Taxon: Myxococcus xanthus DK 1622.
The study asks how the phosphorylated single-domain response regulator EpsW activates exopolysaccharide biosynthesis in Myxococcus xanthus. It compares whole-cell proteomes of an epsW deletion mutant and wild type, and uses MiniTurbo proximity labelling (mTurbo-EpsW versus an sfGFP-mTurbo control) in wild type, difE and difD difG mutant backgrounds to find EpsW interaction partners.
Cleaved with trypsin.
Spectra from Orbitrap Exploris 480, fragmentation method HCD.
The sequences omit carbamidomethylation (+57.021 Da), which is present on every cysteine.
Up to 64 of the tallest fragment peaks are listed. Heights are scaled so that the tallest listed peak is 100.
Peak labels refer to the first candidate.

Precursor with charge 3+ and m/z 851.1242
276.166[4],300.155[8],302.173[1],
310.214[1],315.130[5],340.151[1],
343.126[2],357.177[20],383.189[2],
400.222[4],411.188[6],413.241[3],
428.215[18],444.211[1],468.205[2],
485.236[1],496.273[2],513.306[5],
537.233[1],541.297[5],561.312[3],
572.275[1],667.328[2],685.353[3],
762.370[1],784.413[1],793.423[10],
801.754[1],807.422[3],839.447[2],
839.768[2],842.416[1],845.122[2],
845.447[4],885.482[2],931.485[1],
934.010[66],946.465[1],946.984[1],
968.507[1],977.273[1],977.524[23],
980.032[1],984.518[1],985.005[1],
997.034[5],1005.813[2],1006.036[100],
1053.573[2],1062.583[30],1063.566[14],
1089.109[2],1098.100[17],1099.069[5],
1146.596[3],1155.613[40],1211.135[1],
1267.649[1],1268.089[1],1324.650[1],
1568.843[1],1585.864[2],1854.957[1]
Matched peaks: 276.166 is y_2 | 300.155 is int DAL | 310.214 is int LPV | 315.130 is int QDA | 340.151 is b_3-NH3 | 357.177 is b_3 | 400.222 is a_4 | 411.188 is b_4-NH3 | 428.215 is b_4 | 513.306 is a_5 | 541.297 is b_5 | 561.312 is y_4 | 685.353 is b_7 | 784.413 is y_14-H2O++ | 793.423 is y_14++ | 845.122 is parent-H2O+++ | 845.447 is parent-NH3+++ | 885.482 is y_16++ | 934.010 is y_17++ | 977.524 is y_18++ | 997.034 is y_19-H2O++ | 1006.036 is y_19++ | 1053.573 is y_20-H2O++ | 1062.583 is y_20++ | 1098.100 is y_21++ | 1146.596 is y_22-H2O++ | 1155.613 is y_22++ | 1211.135 is y_23-NH3++
Sequence: LQDALGSPALPVLMLTPSADRETR (90%)
Mods: none; Share of listed intensity explained: 85%; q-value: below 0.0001